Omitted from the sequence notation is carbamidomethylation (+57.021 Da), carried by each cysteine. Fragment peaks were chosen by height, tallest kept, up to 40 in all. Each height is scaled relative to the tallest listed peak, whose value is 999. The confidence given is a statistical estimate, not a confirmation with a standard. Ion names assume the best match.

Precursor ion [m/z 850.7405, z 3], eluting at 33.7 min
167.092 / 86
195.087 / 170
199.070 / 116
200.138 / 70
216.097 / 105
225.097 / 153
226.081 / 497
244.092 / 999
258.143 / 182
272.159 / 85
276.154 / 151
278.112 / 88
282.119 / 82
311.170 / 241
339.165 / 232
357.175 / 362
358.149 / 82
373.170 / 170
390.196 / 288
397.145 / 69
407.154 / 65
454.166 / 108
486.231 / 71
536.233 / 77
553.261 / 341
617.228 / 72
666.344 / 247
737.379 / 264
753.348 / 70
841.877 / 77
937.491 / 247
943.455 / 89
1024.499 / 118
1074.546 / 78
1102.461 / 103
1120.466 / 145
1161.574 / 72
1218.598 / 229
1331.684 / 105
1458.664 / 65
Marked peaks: {"276.154": "y2 +EK", "390.196": "y3 +N", "553.261": "y4 +Y", "666.344": "y5 +L", "737.379": "y6 +A", "937.491": "y8 +SI", "1074.546": "y9 +H", "1161.574": "y10 +S", "1218.598": "y11 +G", "1331.684": "y12 +L", "244.092": "b2 +EN", "357.175": "b3 +I", "1120.466": "b10", "258.143": "y2-18", "373.170": "y3-17", "536.233": "y4-17", "226.081": "b2-18", "339.165": "b3-18", "486.231": "b4-18", "1102.461": "b10-18", "1458.664": "b14-18", "841.877": "b16-18^2", "216.097": "a2", "167.092": "int(GH-28)", "195.087": "int(GH)", "225.097": "int(HS)", "272.159": "int(SIA)", "278.112": "int(YN)", "282.119": "int(GHS)", "358.149": "int(YGH)", "397.145": "int(HSGD)", "407.154": "int(YNE)"}
Proposed peptide: ENIFYGHSGDVLGSHSIALYNEK
Chance of being right: 0.99
Matched intensity: 87%
Backbone bonds with an ion: 13 of 22
Taxon: Flavobacterium johnsoniae
Precursor neutral mass: 2549.200 Da
Order not fixed by the main ion series: E1-N2, F4-D10, S16-I17, E22-K23

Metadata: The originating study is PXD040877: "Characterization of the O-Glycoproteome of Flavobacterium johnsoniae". This sample is of Flavobacterium johnsoniae UW101 origin. Proteolysis was carried out with trypsin. What were the spectra measured on? Orbitrap Fusion Lumos.